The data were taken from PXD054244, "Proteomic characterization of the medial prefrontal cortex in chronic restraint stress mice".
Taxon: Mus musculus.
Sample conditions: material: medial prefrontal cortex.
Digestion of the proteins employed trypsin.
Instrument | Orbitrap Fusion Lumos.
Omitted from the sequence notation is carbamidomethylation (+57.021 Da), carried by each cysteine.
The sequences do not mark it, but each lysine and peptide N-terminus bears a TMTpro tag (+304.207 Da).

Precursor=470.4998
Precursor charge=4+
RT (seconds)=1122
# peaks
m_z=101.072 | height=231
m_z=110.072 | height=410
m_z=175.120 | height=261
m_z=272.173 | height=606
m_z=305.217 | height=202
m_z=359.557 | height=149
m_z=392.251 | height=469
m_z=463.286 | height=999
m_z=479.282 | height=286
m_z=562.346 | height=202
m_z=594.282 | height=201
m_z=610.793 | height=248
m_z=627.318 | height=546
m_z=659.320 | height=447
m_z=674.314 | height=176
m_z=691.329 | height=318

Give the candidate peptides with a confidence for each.
SAVPGQHRDPEEPR [0.99]

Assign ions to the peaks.
175.120 (y1), 272.173 (y2), 627.318 (y5), 610.793 (y10^2), 659.320 (y11^2), 392.251 (b1), 463.286 (b2), 562.346 (b3), 691.329 (internal PGQHRD), 101.072 (immonium Q), 110.072 (immonium H), 305.217 (cleaved tag)

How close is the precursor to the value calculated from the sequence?
The deviation from the calculated m/z of 470.4990 is +1.7 ppm.